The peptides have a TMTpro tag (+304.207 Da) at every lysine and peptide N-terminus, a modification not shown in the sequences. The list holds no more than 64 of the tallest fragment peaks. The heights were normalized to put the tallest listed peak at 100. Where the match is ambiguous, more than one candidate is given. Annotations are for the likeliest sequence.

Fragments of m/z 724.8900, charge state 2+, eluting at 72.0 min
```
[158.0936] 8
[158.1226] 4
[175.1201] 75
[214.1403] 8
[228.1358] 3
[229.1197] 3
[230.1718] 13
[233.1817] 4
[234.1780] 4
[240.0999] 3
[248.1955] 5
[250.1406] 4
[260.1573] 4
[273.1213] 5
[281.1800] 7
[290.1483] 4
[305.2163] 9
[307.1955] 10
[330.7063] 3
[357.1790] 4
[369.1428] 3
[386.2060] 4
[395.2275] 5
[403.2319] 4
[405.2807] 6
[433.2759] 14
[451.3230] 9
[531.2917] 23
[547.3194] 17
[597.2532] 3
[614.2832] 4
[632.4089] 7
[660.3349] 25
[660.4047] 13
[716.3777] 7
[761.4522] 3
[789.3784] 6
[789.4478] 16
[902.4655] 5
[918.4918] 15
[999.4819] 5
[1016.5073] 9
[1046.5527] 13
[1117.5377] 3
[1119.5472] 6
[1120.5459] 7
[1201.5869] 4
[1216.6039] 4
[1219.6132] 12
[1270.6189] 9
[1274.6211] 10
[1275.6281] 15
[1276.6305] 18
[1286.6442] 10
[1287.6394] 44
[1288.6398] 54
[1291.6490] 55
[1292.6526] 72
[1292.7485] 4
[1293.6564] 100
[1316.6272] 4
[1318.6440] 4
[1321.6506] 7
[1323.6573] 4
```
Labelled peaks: 175.1201 is y1 +R, 290.1483 is y2 +D, 403.2319 is y3 +L, 531.2917 is y4 +Q, 660.3349 is y5 +E, 789.3784 is y6 +E, 902.4655 is y7 +L, 1016.5073 is y8 +N, 433.2759 is b1 +Q, 547.3194 is b2 +N, 660.4047 is b3 +L, 789.4478 is b4 +E, 918.4918 is b5 +E, 1046.5527 is b6 +Q, 158.0936 is y1-NH3, 273.1213 is y2-NH3, 386.2060 is y3-NH3, 999.4819 is y8-NH3, 405.2807 is a1, 632.4089 is a3, 761.4522 is a4, 716.3777 is parent-NH3^2, 357.1790 is internal-NLE, 305.2163 is tag ion
Peptide candidates:
#1 QNLEEQLDR | secure, 99%
Elemental formula: C54[13C]7H102N16[15N]2O22 | Monoisotopic mass: 1447.7592 Da | Precursor mass error: +4.3 ppm | Intensity explained: 35% | Cleavages seen: 8 of 8 | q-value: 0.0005 | From protein: Protein LZIC (Lzic, Q8K3C3) | Position in protein: 14-22

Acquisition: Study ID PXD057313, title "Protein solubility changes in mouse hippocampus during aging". Source organism: Mus musculus. Sample conditions: run type: fraction series; material: hippocampus; fraction: 20. Protein digestion was performed with trypsin. MS instrument: Orbitrap Exploris 480 | fragmentation: HCD.